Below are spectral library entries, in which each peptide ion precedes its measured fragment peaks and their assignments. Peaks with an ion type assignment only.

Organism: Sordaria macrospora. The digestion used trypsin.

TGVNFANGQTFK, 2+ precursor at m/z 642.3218
101.0694 64 immonium Q
120.0808 203 immonium F
129.1023 216 y1-18
130.0864 61 y1-17
147.1129 137 y1
157.0967 58 internal-GV
159.0764 414 b2
234.1239 160 internal-NF-28
240.1352 78 b3-18
258.1445 226 b3
262.1186 128 internal-NF
271.1396 110 internal-GVN
294.1811 118 y2
333.1551 54 internal-NFA
355.1619 96 b4-17
372.1889 110 b4
395.2284 208 y3
502.2285 71 b5-17
519.2574 56 b5
523.2867 40 y4
580.3094 285 y5
677.3281 89 y6-17
694.3525 488 y6
748.3623 88 y7-17
765.3884 999 y7
912.4573 606 y8
1009.4753 191 y9-17
1026.4998 877 y9
Est. probability: 0.99

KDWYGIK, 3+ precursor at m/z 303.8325
84.0810 999 immonium K-17
86.0971 159 immonium L/I
101.1077 68 a1
129.1022 502 y1-18
130.0863 420 y1-17
136.0756 539 immonium Y
147.1129 688 y1
159.0920 44 immonium W
159.1140 13 y3^2
226.1175 94 b2-18
227.1019 84 b2-17
244.1298 79 b2
260.1974 100 y2
317.2177 538 y3
413.1799 35 b3-17
430.2096 58 b3
480.2820 74 y4
Est. probability: 0.99

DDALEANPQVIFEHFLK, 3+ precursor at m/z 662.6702
157.1334 136 internal-AL-28
185.1279 85 internal-AL
203.0657 271 a2
215.1378 57 internal-LE-28
226.1180 328 internal-PQ
231.0608 999 b2
243.1328 103 internal-LE
274.1019 135 a3
302.0976 750 b3
325.1864 135 internal-PQV
415.1803 68 b4
544.3217 117 y4
629.3503 92 y10^2
820.4317 433 y6
933.5105 335 y7
1032.5823 611 y8
1257.6941 417 y10
1258.7079 454 y10 isotope
Est. probability: 0.99